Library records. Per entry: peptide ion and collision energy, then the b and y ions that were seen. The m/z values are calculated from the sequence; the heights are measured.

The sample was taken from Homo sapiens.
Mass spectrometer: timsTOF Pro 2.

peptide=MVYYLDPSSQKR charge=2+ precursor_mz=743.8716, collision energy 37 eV
    231.12: 0.41 [b2]
    394.18: 1.00 [b3]
    518.30: 0.22 [y4]
    557.24: 0.29 [b4]
    605.34: 0.41 [y5]
    670.33: 0.48 [b5]
    702.39: 0.49 [y6]
    785.35: 0.16 [b6]
    817.42: 0.44 [y7]
    930.50: 0.61 [y8]
    1093.56: 0.64 [y9]
    1256.63: 0.11 [y10]
    1355.70: 0.11 [y11]

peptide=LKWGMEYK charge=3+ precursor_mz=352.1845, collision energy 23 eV
    310.18: 1.00 [y2]
    439.22: 0.50 [y3]
    570.26: 0.10 [y4]
    627.28: 0.34 [y5]
    813.36: 0.39 [y6]

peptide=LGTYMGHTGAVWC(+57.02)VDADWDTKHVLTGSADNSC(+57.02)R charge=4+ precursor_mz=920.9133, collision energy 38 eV
    435.22: 0.44 [b4]
    484.20: 0.38 [y9 2+]
    495.23: 0.42 [b10 2+]
    536.22: 0.36 [y4]
    544.76: 0.38 [b11 2+]
    566.26: 0.11 [b5]
    637.80: 0.56 [b12 2+]
    651.25: 0.23 [y5]
    658.80: 0.63 [y12 2+]
    717.82: 0.78 [b13 2+]
    722.29: 0.54 [y6]
    760.34: 0.27 [b7]
    773.38: 0.20 [y14 2+]
    809.32: 0.14 [y7]
    830.89: 0.52 [y15 2+]
    860.38: 0.42 [b16 2+]
    861.39: 0.37 [b8]
    866.34: 0.22 [y8]
    917.90: 0.74 [b17 2+]
    918.41: 0.38 [b9]
    923.93: 0.10 [y16 2+]
    967.39: 0.20 [y9]
    981.44: 0.46 [y17 2+]
    989.45: 0.66 [b10]
    1016.96: 0.39 [y18 2+]
    1074.47: 0.46 [y19 2+]
    1080.47: 0.60 [y10]
    1088.52: 0.13 [b11]
    1124.01: 1.00 [y20 2+]
    1179.54: 0.37 [y11]
    1204.02: 0.67 [y21 2+]
    1274.60: 0.22 [b12]
    1297.06: 0.40 [y22 2+]
    1434.63: 0.23 [b13]
    1436.66: 0.20 [b26 2+]
    1533.70: 0.11 [b14]
    1545.74: 0.40 [y14]
    1648.72: 0.10 [b15]

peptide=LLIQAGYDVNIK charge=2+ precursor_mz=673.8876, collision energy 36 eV
    227.18: 0.59 [b2]
    340.26: 0.54 [b3]
    374.24: 0.90 [y3]
    473.31: 0.44 [y4]
    539.36: 0.34 [b5]
    588.34: 0.92 [y5]
    751.40: 0.93 [y6]
    808.42: 0.69 [y7]
    879.46: 0.87 [y8]
    1007.52: 1.00 [y9]
    1120.60: 0.57 [y10]

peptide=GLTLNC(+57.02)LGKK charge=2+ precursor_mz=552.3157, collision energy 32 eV
    272.16: 0.21 [b3]
    332.23: 0.93 [y3]
    445.31: 0.23 [y4]
    605.34: 0.51 [y5]
    659.32: 0.21 [b6]
    719.39: 1.00 [y6]
    832.47: 0.51 [y7]
    933.52: 0.13 [y8]